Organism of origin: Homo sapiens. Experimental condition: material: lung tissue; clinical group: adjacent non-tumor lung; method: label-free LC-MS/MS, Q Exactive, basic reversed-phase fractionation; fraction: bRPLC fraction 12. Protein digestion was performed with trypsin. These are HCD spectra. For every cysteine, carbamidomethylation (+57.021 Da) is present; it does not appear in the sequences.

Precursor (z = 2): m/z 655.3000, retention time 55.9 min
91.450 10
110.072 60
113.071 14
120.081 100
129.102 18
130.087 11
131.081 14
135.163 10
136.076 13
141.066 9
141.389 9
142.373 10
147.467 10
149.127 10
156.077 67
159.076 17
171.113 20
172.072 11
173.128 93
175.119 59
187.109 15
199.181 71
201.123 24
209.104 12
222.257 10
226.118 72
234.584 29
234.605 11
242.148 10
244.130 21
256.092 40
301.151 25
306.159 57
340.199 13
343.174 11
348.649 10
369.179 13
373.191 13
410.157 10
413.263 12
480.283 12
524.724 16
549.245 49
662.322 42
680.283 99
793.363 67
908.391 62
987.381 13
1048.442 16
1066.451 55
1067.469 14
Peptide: (carb)-SLGTDLMNEMR
P(correct): 99%
Mods: carbamylation on the N-terminus
Molecular formula: C51H88N16O20S2
Precursor mass error: +4.0 ppm
Backbone bonds with an ion: 8 of 10
Source protein: Integrin beta-1 (ITGB1, P05556)
Position in protein: 164-174
Taxon: Homo sapiens
Peak annotations:
int GT-CO 131.08
int GT-H2O 141.07
int GT 159.08
int LG 171.11
y1 175.12
b2-H2O 226.12
b2 244.13
b3 301.15
y2 306.16
y9-H2O^2 524.72
y4 549.25
y5 680.28
y6 793.36
y7 908.39
y9-H2O 1048.44
y9 1066.45